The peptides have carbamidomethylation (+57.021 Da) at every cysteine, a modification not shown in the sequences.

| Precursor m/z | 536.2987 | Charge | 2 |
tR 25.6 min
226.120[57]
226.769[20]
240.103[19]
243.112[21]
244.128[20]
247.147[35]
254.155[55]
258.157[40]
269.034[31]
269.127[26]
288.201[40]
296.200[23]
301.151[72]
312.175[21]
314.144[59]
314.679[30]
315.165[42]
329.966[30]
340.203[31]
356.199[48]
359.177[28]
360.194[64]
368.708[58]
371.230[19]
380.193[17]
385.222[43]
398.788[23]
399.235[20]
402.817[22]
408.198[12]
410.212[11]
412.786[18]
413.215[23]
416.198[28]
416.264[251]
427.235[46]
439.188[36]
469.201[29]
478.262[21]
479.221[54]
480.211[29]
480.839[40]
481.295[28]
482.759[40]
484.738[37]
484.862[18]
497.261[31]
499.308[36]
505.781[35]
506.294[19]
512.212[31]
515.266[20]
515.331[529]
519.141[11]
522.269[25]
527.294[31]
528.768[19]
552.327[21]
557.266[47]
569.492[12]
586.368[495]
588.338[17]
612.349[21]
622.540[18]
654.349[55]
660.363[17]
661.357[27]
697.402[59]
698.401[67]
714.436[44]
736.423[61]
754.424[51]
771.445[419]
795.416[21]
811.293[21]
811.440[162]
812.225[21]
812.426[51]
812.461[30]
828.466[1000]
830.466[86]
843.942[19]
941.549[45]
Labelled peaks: b2-H2O 226.12, b2 244.13, y2 288.20, b3 301.15, int. GGQA 314.14, y3-NH3 399.24, y3 416.26, b5-NH3 469.20, y4 515.33, p-H2O++ 527.29, b6 557.27, y5 586.37, y6-NH3 697.40, y6 714.44, y7-NH3 754.42, y7 771.45, y8-NH3 811.44, y8 828.47, y9 941.55
Plausible peptides:
1) [Carbamyl]-SLGGQAVQIR, probability 0.90
PTMs: carbamylation on the N-terminus; Matched intensity: 63%

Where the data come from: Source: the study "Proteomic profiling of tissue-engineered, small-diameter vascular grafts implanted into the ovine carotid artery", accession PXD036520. Sample: Ovis aries. Proteolysis: trypsin. What were the spectra measured on? timsTOF Pro.